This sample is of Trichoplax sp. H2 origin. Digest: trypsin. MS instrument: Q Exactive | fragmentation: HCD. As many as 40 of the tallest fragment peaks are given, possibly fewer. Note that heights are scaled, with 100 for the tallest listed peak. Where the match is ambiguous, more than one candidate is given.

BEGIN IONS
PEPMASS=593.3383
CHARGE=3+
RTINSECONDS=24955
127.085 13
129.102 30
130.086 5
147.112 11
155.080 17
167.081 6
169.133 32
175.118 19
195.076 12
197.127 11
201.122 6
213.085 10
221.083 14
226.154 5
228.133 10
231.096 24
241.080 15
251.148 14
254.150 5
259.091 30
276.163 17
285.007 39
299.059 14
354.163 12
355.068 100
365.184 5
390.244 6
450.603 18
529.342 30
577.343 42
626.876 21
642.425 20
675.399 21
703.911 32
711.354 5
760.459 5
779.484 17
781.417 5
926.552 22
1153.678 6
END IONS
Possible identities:
- EELGPVGGIFHLAAVLR (0.99)
Modified residues: none; Elemental formula: C82H132N22O22; Theoretical neutral mass: 1776.9887 Da; Mass error: +2.5 ppm; Cleavages seen: 10 of 16; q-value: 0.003; Protein: Fatty acid synthase (TRIADDRAFT_31339, B3S912); Protein positions: 1986-2002; Termini: one end was not made by the enzyme; Order taken from the database: G7-I9, A13-L16
Marked peaks: {"175.118": "y1", "529.342": "y5", "642.425": "y6", "779.484": "y7", "390.244": "y7(2+)", "926.552": "y8", "1153.678": "y11", "577.343": "y11(2+)", "626.876": "y12(2+)", "675.399": "y13(2+)", "703.911": "y14(2+)", "760.459": "y15(2+)", "259.091": "b2", "241.080": "b2-H2O", "354.163": "b3-H2O", "231.096": "a2", "127.085": "int(GP-CO)", "155.080": "int(GP)", "169.133": "int(PV-CO)", "197.127": "int(PV)", "228.133": "int(GGI)", "251.148": "int(HL)", "254.150": "int(GPV)"}